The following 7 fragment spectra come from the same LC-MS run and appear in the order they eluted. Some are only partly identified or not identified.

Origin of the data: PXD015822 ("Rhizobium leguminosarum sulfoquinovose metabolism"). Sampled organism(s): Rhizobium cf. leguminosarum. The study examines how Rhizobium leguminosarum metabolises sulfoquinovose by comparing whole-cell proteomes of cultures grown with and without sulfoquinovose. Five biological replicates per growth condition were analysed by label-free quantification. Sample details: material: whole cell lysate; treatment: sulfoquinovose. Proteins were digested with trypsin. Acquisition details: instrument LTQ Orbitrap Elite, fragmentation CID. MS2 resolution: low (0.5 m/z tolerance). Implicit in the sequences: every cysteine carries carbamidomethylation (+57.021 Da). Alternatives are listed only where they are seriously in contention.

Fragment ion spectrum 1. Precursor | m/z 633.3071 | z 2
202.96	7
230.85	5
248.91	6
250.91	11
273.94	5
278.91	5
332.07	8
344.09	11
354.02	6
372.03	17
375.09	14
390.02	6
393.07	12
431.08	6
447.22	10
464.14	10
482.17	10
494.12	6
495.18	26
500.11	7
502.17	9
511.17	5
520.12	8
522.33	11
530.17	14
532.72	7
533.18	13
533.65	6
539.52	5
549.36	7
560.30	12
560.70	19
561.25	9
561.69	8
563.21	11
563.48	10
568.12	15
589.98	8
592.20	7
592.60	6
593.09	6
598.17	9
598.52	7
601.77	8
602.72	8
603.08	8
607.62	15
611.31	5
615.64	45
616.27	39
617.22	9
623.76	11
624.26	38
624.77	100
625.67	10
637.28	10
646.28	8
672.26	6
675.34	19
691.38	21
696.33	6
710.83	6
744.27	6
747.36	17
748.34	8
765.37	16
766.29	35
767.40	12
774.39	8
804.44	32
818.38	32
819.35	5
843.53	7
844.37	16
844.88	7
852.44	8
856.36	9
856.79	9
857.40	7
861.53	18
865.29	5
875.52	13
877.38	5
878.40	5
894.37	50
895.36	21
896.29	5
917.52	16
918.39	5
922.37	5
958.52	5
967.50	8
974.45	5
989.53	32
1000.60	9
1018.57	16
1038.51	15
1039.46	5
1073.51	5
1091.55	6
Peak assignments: [(375.09, "y3+ +TVR"), (522.33, "y4+ +F"), (637.28, "y5+ +N[Deamidated]"), (766.29, "y6+ +E"), (894.37, "y7+ +Q"), (372.03, "b5+"), (500.11, "b6+ +Q"), (744.27, "b8+ +EN[Deamidated]"), (1091.55, "b11+ +FTV"), (877.38, "y7-NH3+"), (354.02, "b5-H2O+"), (482.17, "b6-H2O+"), (611.31, "b7-H2O+"), (974.45, "b10-H2O+"), (1073.51, "b11-H2O+"), (344.09, "a5+"), (624.26, "prec-H2O++"), (767.40, "y6+ 13C"), (895.36, "y7+ 13C")]
Assignment: SGGGLQEN[Deamidated]FTVR (confidence 99%)
Molecular formula: C53H84N16O20
Calculated monoisotopic mass: 1264.6048 Da
Matched intensity: 22%
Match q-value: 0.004

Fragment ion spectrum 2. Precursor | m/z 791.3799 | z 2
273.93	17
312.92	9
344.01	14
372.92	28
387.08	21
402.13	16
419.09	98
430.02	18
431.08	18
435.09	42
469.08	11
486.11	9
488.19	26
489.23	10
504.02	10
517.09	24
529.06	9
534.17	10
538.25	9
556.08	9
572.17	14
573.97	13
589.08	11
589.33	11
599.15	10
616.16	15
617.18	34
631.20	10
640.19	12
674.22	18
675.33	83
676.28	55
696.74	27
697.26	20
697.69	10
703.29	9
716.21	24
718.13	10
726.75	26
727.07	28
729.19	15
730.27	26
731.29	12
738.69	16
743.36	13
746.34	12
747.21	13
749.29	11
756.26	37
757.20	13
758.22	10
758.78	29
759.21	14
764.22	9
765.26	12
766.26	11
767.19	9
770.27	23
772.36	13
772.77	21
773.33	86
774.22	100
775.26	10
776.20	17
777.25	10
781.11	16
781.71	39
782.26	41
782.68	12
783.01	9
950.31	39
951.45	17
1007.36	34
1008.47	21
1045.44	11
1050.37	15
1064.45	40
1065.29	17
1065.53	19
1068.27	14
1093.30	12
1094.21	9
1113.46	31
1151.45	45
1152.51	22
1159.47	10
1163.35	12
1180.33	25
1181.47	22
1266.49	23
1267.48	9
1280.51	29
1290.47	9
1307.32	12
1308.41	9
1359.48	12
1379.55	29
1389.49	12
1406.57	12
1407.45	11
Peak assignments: [(273.93, "y2+ +VR"), (387.08, "y3+ +I"), (488.19, "y4+ +T"), (616.16, "y5+ +Q"), (730.27, "y6+ +N"), (950.31, "y8+ +YG"), (1007.36, "y9+ +G"), (1064.45, "y10+ +G"), (1151.45, "y11+ +S"), (1266.49, "y12+ +D"), (726.75, "y13++ +W"), (430.02, "b4+"), (517.09, "b5+ +S"), (573.97, "b6+ +G"), (631.20, "b7+ +G"), (1093.30, "b11+"), (1406.57, "b14+ +TIV"), (770.27, "y7-NH3+"), (556.08, "b6-H2O+"), (776.20, "b8-H2O+"), (1389.49, "b14-NH3+"), (402.13, "a4+"), (781.71, "prec-H2O++"), (489.23, "y4+ 13C"), (731.29, "y6+ 13C"), (777.25, "b8-H2O+ 13C"), (951.45, "y8+ 13C"), (1008.47, "y9+ 13C"), (1065.29, "y10+ 13C"), (1094.21, "b11+ 13C"), (1152.51, "y11+ 13C"), (1267.48, "y12+ 13C"), (1407.45, "b14+ 13C")]
Assignment: AGWDSGGYGNQTIVR isolated at M+1 (confidence 99%)
Molecular formula: C68H101N21O23
Calculated monoisotopic mass: 1579.7379 Da
Matched intensity: 31%
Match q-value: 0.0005

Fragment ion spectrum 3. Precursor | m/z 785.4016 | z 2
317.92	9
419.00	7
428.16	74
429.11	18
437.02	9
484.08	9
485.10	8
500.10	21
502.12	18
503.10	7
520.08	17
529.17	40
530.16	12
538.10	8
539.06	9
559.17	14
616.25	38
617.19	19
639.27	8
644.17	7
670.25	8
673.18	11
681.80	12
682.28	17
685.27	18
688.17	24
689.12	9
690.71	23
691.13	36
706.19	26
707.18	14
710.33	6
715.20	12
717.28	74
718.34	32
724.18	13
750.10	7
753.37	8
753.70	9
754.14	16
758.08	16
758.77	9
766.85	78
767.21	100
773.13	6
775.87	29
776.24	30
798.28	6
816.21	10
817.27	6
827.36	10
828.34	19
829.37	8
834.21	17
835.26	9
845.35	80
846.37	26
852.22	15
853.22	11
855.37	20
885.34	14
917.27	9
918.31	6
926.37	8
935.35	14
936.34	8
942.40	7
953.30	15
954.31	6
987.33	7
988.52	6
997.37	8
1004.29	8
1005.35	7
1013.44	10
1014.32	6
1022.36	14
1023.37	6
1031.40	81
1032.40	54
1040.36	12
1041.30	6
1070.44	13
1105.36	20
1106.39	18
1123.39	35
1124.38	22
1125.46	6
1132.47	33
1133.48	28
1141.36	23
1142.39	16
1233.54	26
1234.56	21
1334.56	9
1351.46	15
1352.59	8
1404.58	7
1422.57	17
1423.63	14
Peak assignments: [(428.16, "y4+"), (529.17, "y5+ +T"), (616.25, "y6+ +S"), (717.28, "y7+ +T"), (845.35, "y8+ +Q"), (1031.40, "y9+ +W"), (1132.47, "y10+ +T"), (1233.54, "y11+ +T"), (691.13, "y12++ +F"), (437.02, "b4+"), (538.10, "b5+ +T"), (724.18, "b6+ +W"), (852.22, "b7+ +Q"), (953.30, "b8+ +T"), (1040.36, "b9+ +S"), (1141.36, "b10+ +T"), (1351.46, "b12+ +PI"), (1422.57, "b13+ +A"), (827.36, "y8-H2O+"), (828.34, "y8-NH3+"), (1013.44, "y9-H2O+"), (419.00, "b4-H2O+"), (520.08, "b5-H2O+"), (706.19, "b6-H2O+"), (834.21, "b7-H2O+"), (935.35, "b8-H2O+"), (1022.36, "b9-H2O+"), (1123.39, "b10-H2O+"), (1334.56, "b12-NH3+"), (1404.58, "b13-H2O+"), (776.24, "prec-H2O++"), (429.11, "y4+ 13C"), (530.16, "y5+ 13C"), (617.19, "y6+ 13C"), (707.18, "b6-H2O+ 13C"), (718.34, "y7+ 13C"), (829.37, "y8-NH3+ 13C"), (846.37, "y8+ 13C"), (853.22, "b7+ 13C"), (954.31, "b8+ 13C"), (1032.40, "y9+ 13C"), (1041.30, "b9+ 13C"), (1133.48, "y10+ 13C"), (1142.39, "b10+ 13C"), (1234.56, "y11+ 13C"), (1352.59, "b12+ 13C"), (1423.63, "b13+ 13C")]
Assignment: TSFTTWQTSTPIAK isolated at M+1 (confidence 99%)
Molecular formula: C71H109N17O23
Calculated monoisotopic mass: 1567.7882 Da
Matched intensity: 60%
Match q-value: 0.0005

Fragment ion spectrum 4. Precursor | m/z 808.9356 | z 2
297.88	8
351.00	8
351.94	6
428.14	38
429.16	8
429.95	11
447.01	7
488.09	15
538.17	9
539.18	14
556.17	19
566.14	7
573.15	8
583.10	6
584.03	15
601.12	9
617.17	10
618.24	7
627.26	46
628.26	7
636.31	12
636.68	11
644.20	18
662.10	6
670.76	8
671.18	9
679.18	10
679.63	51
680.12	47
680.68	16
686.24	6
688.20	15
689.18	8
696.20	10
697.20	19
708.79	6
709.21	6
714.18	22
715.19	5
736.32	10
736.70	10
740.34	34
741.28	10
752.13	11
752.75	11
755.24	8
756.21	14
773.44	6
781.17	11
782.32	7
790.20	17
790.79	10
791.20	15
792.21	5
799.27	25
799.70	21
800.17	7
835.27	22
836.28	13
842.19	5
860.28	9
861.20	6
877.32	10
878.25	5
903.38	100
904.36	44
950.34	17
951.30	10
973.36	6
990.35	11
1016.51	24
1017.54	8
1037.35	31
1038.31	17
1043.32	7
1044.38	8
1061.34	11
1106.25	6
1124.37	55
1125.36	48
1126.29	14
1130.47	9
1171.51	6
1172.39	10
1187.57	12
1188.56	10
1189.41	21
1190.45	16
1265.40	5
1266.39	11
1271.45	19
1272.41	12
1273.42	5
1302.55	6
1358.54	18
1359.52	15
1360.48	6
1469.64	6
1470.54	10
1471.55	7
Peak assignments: [(428.14, "y4+"), (556.17, "y5+ +Q"), (627.26, "y6+ +A"), (740.34, "y7+ +L"), (903.38, "y8+ +Y"), (1016.51, "y9+ +I"), (1130.47, "y10+ +N"), (1187.57, "y11+ +G"), (1302.55, "y12+ +N[Deamidated]"), (680.12, "y13++ +G"), (708.79, "y14++ +G"), (429.95, "b5+"), (601.12, "b7+ +GN"), (714.18, "b8+ +I"), (877.32, "b9+ +Y"), (990.35, "b10+ +L"), (1061.34, "b11+ +A"), (1189.41, "b12+ +Q"), (1470.54, "b15+ +PLA"), (538.17, "y5-H2O+"), (539.18, "y5-NH3+"), (583.10, "b7-H2O+"), (584.03, "b7-NH3+"), (696.20, "b8-H2O+"), (697.20, "b8-NH3+"), (860.28, "b9-NH3+"), (973.36, "b10-NH3+"), (1043.32, "b11-H2O+"), (1044.38, "b11-NH3+"), (1171.51, "b12-H2O+"), (1172.39, "b12-NH3+"), (573.15, "a7+"), (686.24, "a8+"), (799.70, "prec-H2O++"), (429.16, "y4+ 13C"), (628.26, "y6+ 13C"), (715.19, "b8+ 13C"), (741.28, "y7+ 13C"), (861.20, "b9-NH3+ 13C"), (878.25, "b9+ 13C"), (904.36, "y8+ 13C"), (1017.54, "y9+ 13C"), (1188.56, "y11+ 13C"), (1190.45, "b12+ 13C"), (1471.55, "b15+ 13C")]
Assignment: ISGGN[Deamidated]GNIYLAQPLAK (confidence 95%)
Molecular formula: C72H117N19O23
Calculated monoisotopic mass: 1615.8570 Da
Matched intensity: 50%
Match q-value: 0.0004

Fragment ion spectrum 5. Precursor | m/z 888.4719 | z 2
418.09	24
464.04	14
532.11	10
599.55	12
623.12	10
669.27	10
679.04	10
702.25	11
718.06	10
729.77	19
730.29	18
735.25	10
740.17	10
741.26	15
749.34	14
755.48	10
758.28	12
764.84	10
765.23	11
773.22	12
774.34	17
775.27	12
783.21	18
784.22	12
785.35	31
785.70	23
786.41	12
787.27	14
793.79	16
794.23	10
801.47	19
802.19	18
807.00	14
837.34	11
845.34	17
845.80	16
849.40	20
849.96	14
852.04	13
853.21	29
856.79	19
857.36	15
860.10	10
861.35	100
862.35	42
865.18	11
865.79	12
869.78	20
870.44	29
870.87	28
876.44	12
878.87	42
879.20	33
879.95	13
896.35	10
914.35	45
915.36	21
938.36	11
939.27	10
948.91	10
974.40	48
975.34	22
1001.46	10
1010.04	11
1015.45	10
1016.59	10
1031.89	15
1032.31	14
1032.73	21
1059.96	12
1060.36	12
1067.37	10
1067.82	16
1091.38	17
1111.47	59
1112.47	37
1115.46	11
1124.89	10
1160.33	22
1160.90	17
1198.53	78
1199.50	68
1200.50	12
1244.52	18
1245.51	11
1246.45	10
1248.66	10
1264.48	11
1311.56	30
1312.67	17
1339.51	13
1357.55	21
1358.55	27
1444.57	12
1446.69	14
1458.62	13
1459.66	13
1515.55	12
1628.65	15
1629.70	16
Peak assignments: [(418.09, "y4+"), (774.34, "y7+ +NEI"), (861.35, "y8+ +S"), (974.40, "y9+ +L"), (1111.47, "y10+ +H"), (1198.53, "y11+ +S"), (1311.56, "y12+ +L"), (1458.62, "y13+ +F"), (729.77, "y13++"), (793.79, "y14++ +Q"), (837.34, "y15++ +S"), (464.04, "b4+"), (914.35, "b8+"), (1001.46, "b9+ +S"), (1115.46, "b10+ +N"), (1244.52, "b11+ +E"), (1357.55, "b12+ +I"), (1444.57, "b13+ +S"), (1515.55, "b14+ +A"), (1628.65, "b15+ +L"), (783.21, "b7-H2O+"), (896.35, "b8-H2O+"), (1339.51, "b12-H2O+"), (773.22, "a7+"), (878.87, "prec-H2O++"), (862.35, "y8+ 13C"), (915.36, "b8+ 13C"), (975.34, "y9+ 13C"), (1112.47, "y10+ 13C"), (1199.50, "y11+ 13C"), (1245.51, "b11+ 13C"), (1312.67, "y12+ 13C"), (1459.66, "y13+ 13C"), (1629.70, "b15+ 13C")]
Assignment: TSQFLSHLSNEISALK isolated at M+1 (confidence 99%)
Molecular formula: C78H127N21O26
Calculated monoisotopic mass: 1773.9261 Da
Matched intensity: 48%
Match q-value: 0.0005

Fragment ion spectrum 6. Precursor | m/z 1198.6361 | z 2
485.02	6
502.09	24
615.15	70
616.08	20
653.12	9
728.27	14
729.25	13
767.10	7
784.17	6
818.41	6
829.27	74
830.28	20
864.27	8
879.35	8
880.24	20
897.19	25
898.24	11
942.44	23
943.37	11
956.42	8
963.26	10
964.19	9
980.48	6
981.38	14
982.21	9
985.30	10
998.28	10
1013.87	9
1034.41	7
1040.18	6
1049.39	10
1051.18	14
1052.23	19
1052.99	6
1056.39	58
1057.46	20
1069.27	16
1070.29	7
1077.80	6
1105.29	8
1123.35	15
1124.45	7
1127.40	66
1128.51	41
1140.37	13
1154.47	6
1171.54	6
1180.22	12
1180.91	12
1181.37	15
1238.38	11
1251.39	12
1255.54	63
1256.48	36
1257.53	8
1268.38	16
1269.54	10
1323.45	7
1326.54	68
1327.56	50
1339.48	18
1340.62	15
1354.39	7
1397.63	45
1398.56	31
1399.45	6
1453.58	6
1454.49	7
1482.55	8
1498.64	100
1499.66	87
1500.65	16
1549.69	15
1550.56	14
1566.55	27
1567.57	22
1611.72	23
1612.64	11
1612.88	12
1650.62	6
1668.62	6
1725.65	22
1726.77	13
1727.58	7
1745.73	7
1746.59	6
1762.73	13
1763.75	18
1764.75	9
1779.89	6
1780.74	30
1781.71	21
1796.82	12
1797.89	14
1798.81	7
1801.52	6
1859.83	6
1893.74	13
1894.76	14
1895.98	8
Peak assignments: [(502.09, "y4+"), (615.15, "y5+ +L"), (728.27, "y6+ +I"), (829.27, "y7+ +T"), (942.44, "y8+ +I"), (1056.39, "y9+ +N"), (1127.40, "y10+ +A"), (1327.56, "y12+ +AQ[Deamidated]"), (1398.56, "y13+ +A"), (1499.66, "y14+ +T"), (1726.77, "y16+ +NI"), (985.30, "y19++ +GDA"), (1013.87, "y20++ +G"), (1049.39, "y21++ +A"), (784.17, "b9+"), (897.19, "b10+ +I"), (998.28, "b11+ +T"), (1069.27, "b12+ +A"), (1140.37, "b13+ +A"), (1454.49, "b16+ +Q[Deamidated]AN"), (1668.62, "b18+ +IT"), (1781.71, "b19+ +I"), (485.02, "y4-NH3+"), (1482.55, "y14-NH3+"), (1779.89, "y17-H2O+"), (1780.74, "y17-NH3+"), (653.12, "b8-NH3+"), (767.10, "b9-NH3+"), (879.35, "b10-H2O+"), (880.24, "b10-NH3+"), (981.38, "b11-NH3+"), (1052.23, "b12-NH3+"), (1123.35, "b13-NH3+"), (1251.39, "b14-H2O+"), (1323.45, "b15-NH3+"), (1650.62, "b18-H2O+"), (1763.75, "b19-H2O+"), (616.08, "y5+ 13C"), (830.28, "y7+ 13C"), (898.24, "b10+ 13C"), (943.37, "y8+ 13C"), (982.21, "b11-NH3+ 13C"), (1057.46, "y9+ 13C"), (1070.29, "b12+ 13C"), (1124.45, "b13-NH3+ 13C"), (1128.51, "y10+ 13C"), (1399.45, "y13+ 13C"), (1500.65, "y14+ 13C"), (1727.58, "y16+ 13C"), (1764.75, "b19-H2O+ 13C")]
Assignment: ANLAGGDANITAAQ[Deamidated]ANITILQAQR (confidence 40%); or ANLAGGDANITAAQANITILQAQR isolated at M+1 (confidence 25%); or ANLAGGDANITAAQAN[Deamidated]ITILQAQR (confidence 25%)
The 1 Da shift has two readings: isotope or deamidation.

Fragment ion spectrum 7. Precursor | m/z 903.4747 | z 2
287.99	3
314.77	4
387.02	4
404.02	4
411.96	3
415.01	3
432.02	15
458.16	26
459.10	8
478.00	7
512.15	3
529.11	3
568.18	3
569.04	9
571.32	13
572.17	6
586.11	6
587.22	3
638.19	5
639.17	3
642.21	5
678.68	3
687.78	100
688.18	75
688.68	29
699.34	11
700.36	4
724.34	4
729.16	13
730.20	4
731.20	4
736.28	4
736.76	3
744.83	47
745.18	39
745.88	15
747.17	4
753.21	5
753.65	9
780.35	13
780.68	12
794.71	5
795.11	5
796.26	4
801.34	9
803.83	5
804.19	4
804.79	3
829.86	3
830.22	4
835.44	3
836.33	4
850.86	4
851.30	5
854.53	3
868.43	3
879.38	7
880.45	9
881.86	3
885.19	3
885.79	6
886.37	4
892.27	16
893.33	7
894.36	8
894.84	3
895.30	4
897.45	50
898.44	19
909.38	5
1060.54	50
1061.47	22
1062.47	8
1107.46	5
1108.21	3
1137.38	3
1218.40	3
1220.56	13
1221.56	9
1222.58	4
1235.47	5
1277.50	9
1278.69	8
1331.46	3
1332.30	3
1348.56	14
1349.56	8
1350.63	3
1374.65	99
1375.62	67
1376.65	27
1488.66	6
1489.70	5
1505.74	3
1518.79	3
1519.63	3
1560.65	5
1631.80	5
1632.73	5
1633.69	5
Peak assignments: [(287.99, "y2+ +IR"), (458.16, "y4+ +GL"), (571.32, "y5+ +I"), (642.21, "y6+ +A"), (699.34, "y7+ +G"), (897.45, "y9+ +PT"), (1060.54, "y10+ +Y"), (1220.56, "y11+ +C"), (1277.50, "y12+ +G"), (1374.65, "y13+ +P"), (687.78, "y13++"), (1488.66, "y14+ +N"), (744.83, "y14++"), (780.35, "y15++ +A"), (829.86, "y16++ +V"), (432.02, "b4+"), (529.11, "b5+ +P"), (909.38, "b8+ +GCY"), (1107.46, "b10+ +PT"), (1235.47, "b12+ +GA"), (1348.56, "b13+ +I"), (1518.79, "b15+ +GL"), (1631.80, "b16+ +I"), (879.38, "y9-H2O+"), (880.45, "y9-NH3+"), (415.01, "b4-NH3+"), (512.15, "b5-NH3+"), (568.18, "b6-H2O+"), (569.04, "b6-NH3+"), (729.16, "b7-NH3+"), (892.27, "b8-NH3+"), (1218.40, "b12-NH3+"), (1331.46, "b13-NH3+"), (894.36, "prec-H2O++"), (459.10, "y4+ 13C"), (572.17, "y5+ 13C"), (700.36, "y7+ 13C"), (730.20, "b7-NH3+ 13C"), (893.33, "b8-NH3+ 13C"), (898.44, "y9+ 13C"), (1061.47, "y10+ 13C"), (1221.56, "y11+ 13C"), (1278.69, "y12+ 13C"), (1349.56, "b13+ 13C"), (1375.62, "y13+ 13C"), (1489.70, "y14+ 13C"), (1519.63, "b15+ 13C"), (1632.73, "b16+ 13C")]
Assignment: FVANPGCYPTGAIGLIR (confidence 99%)
Molecular formula: C82H128N22O22S
Calculated monoisotopic mass: 1804.9294 Da
Matched intensity: 66%
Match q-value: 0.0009